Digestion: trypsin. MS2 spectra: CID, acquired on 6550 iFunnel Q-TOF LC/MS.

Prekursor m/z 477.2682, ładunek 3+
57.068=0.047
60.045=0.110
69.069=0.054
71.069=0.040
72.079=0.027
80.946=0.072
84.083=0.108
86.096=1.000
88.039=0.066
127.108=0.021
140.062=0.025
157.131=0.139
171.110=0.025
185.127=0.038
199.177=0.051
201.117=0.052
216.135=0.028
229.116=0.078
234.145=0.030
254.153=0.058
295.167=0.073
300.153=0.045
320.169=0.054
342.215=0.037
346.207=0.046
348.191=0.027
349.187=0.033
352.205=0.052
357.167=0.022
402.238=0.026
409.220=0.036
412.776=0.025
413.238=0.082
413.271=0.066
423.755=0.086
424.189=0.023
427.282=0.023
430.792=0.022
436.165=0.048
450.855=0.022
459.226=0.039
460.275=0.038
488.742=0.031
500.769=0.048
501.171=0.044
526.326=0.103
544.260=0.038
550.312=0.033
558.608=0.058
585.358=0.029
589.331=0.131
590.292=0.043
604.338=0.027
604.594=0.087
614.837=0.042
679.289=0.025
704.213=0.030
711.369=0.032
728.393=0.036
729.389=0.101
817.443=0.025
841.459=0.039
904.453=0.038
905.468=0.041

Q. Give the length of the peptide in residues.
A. Length: 13 residues.

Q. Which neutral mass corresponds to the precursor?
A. It comes to 1428.783 Da, via (m/z − 1.00728) × 3.

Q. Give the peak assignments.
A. 234.145 [y_2+], 348.191 [y_3+], 589.331 [y_5+], 295.167 [y_5++], 817.443 [y_7+], 409.220 [y_7++], 185.127 [b_2+], 300.153 [b_3+], 413.238 [b_4+], 526.326 [b_5+], 728.393 [b_7+], 841.459 [b_8+], 216.135 [y_2-H2O+], 459.226 [y_4-NH3+], 500.769 [y_9-NH3++], 614.837 [y_11-NH3++], 157.131 [a_2+], 229.116 [int. LD], 60.045 [imm. S], 86.096 [imm. L/I], 88.039 [imm. D]

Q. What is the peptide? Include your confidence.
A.
1. ALDILSDILQNSK | 99%

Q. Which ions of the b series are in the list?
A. b2, b3, b4, b5, b7 and b8.